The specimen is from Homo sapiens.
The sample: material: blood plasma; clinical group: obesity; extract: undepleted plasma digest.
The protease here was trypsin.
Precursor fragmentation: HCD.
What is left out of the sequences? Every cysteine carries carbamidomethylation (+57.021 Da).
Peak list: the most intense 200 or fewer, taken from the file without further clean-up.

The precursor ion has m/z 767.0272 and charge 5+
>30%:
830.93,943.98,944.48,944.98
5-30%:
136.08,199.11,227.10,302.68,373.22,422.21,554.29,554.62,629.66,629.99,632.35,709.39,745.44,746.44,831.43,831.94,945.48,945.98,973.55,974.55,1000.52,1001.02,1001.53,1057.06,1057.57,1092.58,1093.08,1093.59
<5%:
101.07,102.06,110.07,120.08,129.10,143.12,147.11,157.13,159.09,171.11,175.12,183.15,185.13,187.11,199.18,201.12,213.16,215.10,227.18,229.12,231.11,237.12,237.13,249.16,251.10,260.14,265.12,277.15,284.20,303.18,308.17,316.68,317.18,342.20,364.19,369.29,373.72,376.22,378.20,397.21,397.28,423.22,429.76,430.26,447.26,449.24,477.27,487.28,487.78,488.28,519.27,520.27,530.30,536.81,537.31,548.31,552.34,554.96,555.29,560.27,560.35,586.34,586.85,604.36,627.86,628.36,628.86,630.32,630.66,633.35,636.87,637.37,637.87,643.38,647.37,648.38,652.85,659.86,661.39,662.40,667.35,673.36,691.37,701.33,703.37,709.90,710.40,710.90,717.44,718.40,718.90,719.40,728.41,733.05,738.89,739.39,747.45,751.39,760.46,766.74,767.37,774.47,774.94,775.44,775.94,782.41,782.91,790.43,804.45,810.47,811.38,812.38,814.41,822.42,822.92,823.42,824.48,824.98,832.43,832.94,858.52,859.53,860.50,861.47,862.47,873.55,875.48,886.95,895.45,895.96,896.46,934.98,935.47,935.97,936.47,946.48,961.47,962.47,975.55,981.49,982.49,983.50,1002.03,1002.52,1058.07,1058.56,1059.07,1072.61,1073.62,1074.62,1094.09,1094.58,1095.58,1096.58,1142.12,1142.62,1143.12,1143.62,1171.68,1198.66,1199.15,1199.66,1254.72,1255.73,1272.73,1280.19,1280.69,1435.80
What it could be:
1. VHANPLLIDVVTYLVALIPEPSAQQLREIFNMAR: secure, 99%
Formula: C175H284N46O48S
Monoisotopic mass: 3830.0917 Da
Mass error: +2.1 ppm
Intensity explained: 92%
Protein: Apolipoprotein B-100 (APOB, P04114)
Residues: 401-434
Protein's organism: Homo sapiens
Stretches of unproven order: V1-H2, Q24-E28, I29-A33
Marked peaks: [(175.12, "y1"), (751.39, "y6"), (703.37, "y11^2+"), (738.89, "y12^2+"), (782.41, "y13^2+"), (830.93, "y14^2+"), (554.29, "y14^3+"), (895.45, "y15^2+"), (943.98, "y16^2+"), (629.66, "y16^3+"), (1000.52, "y17^2+"), (667.35, "y17^3+"), (1057.06, "y18^2+"), (1092.58, "y19^2+"), (1142.12, "y20^2+"), (1198.66, "y21^2+"), (1280.19, "y22^2+"), (237.13, "b2"), (308.17, "b3"), (422.21, "b4"), (519.27, "b5"), (260.14, "b5^2+"), (632.35, "b6"), (316.68, "b6^2+"), (745.44, "b7"), (373.22, "b7^2+"), (858.52, "b8"), (429.76, "b8^2+"), (973.55, "b9"), (487.28, "b9^2+"), (1072.61, "b10"), (536.81, "b10^2+"), (1171.68, "b11"), (586.34, "b11^2+"), (1272.73, "b12"), (636.87, "b12^2+"), (1435.80, "b13"), (718.40, "b13^2+"), (774.94, "b14^2+"), (824.48, "b15^2+"), (822.42, "y14-17^2+"), (886.95, "y15-17^2+"), (934.98, "y16-18^2+"), (935.47, "y16-17^2+"), (728.41, "b7-17"), (1254.72, "b12-18"), (627.86, "b12-18^2+"), (709.39, "b13-18^2+"), (604.36, "a6"), (717.44, "a7"), (143.12, "VA-28 internal"), (157.13, "AL-28 internal"), (171.11, "VA internal"), (185.13, "AL internal"), (187.11, "DV-28 internal"), (199.11, "PE-28 internal"), (199.18, "LL-28 internal"), (201.12, "VT internal"), (213.16, "LV internal"), (215.10, "DV internal"), (227.10, "PE internal"), (227.18, "LL internal"), (229.12, "ID internal"), (237.12, "TY-28 internal"), (249.16, "YL-28 internal"), (265.12, "TY internal"), (277.15, "YL internal"), (284.20, "LVA internal"), (342.20, "LID internal"), (364.19, "VTY internal"), (376.22, "YLV internal"), (378.20, "TYL internal"), (397.28, "LVAL internal"), (447.26, "YLVA internal"), (477.27, "VTYL internal"), (552.34, "PLLID internal"), (101.07, "Imm-Q"), (102.06, "Imm-E"), (110.07, "Imm-H"), (120.08, "Imm-F"), (136.08, "Imm-Y"), (317.18, "b6^2+ 13C"), (373.72, "b7^2+ 13C"), (423.22, "b4 13C"), (430.26, "b8^2+ 13C"), (487.78, "b9^2+ 13C"), (488.28, "b9^2+ 13C2"), (520.27, "b5 13C"), (537.31, "b10^2+ 13C"), (554.62, "y14^3+ 13C"), (554.96, "y14^3+ 13C2"), (555.29, "y14^3+ 13C3"), (586.85, "b11^2+ 13C"), (628.36, "b12-18^2+ 13C"), (628.86, "b12-18^2+ 13C2"), (629.99, "y16^3+ 13C"), (630.32, "y16^3+ 13C2"), (630.66, "y16^3+ 13C3"), (633.35, "b6 13C"), (637.37, "b12^2+ 13C"), (637.87, "b12^2+ 13C2"), (709.90, "b13-18^2+ 13C"), (710.40, "b13-18^2+ 13C2"), (710.90, "b13-18^2+ 13C3"), (718.90, "b13^2+ 13C"), (719.40, "b13^2+ 13C2"), (739.39, "y12^2+ 13C"), (746.44, "b7 13C"), (747.45, "b7 13C2"), (775.44, "b14^2+ 13C"), (775.94, "b14^2+ 13C2"), (782.91, "y13^2+ 13C"), (822.92, "y14-17^2+ 13C"), (823.42, "y14-17^2+ 13C2"), (824.98, "b15^2+ 13C"), (831.43, "y14^2+ 13C"), (831.94, "y14^2+ 13C2"), (832.43, "y14^2+ 13C3"), (859.53, "b8 13C"), (895.96, "y15^2+ 13C"), (896.46, "y15^2+ 13C2"), (935.97, "y16-17^2+ 13C"), (936.47, "y16-17^2+ 13C2"), (944.48, "y16^2+ 13C"), (944.98, "y16^2+ 13C2"), (945.48, "y16^2+ 13C3"), (974.55, "b9 13C"), (975.55, "b9 13C2"), (1001.02, "y17^2+ 13C"), (1001.53, "y17^2+ 13C2"), (1002.03, "y17^2+ 13C3"), (1057.57, "y18^2+ 13C"), (1058.07, "y18^2+ 13C2"), (1058.56, "y18^2+ 13C3"), (1073.62, "b10 13C"), (1074.62, "b10 13C2"), (1093.08, "y19^2+ 13C"), (1093.59, "y19^2+ 13C2"), (1094.09, "y19^2+ 13C3"), (1142.62, "y20^2+ 13C"), (1143.12, "y20^2+ 13C2"), (1143.62, "y20^2+ 13C3"), (1199.15, "y21^2+ 13C"), (1199.66, "y21^2+ 13C2"), (1255.73, "b12-18 13C"), (1280.69, "y22^2+ 13C")]